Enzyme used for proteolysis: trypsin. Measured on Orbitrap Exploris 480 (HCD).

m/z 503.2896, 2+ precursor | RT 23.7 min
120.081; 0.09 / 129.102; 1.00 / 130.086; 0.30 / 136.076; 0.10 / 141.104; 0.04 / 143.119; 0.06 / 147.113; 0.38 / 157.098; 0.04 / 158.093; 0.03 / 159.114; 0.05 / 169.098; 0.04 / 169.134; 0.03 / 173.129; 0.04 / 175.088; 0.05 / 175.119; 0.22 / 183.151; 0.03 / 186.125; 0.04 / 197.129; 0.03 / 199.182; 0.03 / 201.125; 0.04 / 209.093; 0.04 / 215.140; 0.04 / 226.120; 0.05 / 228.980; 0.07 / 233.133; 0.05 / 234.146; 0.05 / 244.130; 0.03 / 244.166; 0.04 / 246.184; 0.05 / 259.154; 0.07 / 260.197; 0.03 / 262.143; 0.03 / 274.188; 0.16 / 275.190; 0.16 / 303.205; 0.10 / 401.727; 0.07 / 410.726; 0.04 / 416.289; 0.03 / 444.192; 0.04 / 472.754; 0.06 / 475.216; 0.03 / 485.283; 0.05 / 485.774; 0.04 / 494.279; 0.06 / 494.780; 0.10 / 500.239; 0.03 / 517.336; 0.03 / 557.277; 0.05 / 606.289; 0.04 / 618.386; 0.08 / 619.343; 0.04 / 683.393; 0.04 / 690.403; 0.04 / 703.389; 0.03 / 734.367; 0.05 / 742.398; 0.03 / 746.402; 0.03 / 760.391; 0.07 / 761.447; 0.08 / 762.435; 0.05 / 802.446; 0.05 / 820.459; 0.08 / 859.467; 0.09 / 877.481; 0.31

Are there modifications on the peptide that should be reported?
Reportable modification: yes; oxidation on W3.

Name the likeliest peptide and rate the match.
KGW[+15.9949]TTLGVK
Chance of being right: 0.90

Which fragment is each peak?
129.102 y1-18
147.113 y1
877.481 y8
130.086 y1-17
494.780 parent-17^2+
303.205 y3
859.467 b8
820.459 y7
618.386 y6
760.391 b7
401.727 y7-18^2+
494.279 parent-18^2+
802.446 y7-18
246.184 y2
186.125 b2
410.726 y7^2+
169.098 b2-17
416.289 y4
517.336 y5
742.398 b7-18
703.389 b6

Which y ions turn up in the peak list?
y1, y2, y3, y4, y5, y6, y7 and y8.